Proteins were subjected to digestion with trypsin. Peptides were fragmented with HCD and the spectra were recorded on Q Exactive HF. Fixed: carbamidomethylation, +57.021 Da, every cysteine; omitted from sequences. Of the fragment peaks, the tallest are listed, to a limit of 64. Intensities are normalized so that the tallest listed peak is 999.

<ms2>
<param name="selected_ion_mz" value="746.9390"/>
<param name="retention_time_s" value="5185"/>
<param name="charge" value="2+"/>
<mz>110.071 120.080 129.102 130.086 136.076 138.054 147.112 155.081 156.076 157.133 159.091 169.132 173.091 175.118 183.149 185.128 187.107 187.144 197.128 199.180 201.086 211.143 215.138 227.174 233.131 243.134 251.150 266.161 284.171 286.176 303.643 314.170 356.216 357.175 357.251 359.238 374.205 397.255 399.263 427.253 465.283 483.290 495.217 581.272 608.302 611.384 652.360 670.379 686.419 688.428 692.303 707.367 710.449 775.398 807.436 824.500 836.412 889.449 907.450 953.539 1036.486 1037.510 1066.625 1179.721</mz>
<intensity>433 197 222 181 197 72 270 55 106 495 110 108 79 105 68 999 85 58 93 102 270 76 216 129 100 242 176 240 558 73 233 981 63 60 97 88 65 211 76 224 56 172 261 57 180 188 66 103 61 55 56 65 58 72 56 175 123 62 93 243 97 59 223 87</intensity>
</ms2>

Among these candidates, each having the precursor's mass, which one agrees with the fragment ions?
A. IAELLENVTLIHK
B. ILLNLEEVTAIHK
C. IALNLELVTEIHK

Answer: A

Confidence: 0.99
Ions assigned: 110.071: imm H; 129.102: y(1)-H2O; 130.086: y(1)-NH3; 147.112: y(1); 157.133: a(2); 173.091: internal-AE-CO; 185.128: b(2); 187.144: internal-TL-CO; 197.128: internal-TL-H2O; 199.180: internal-LL-CO; 201.086: internal-AE; 215.138: internal-TL; 227.174: internal-LL; 243.134: internal-EL; 251.150: internal-IH; 266.161: y(2)-H2O; 284.171: y(2); 286.176: a(3); 314.170: b(3); 356.216: internal-ELL; 357.175: internal-LEN; 397.255: y(3); 427.253: b(4); 465.283: internal-TLIH; 611.384: y(5); 710.449: y(6); 824.500: y(7); 953.539: y(8); 1066.625: y(9)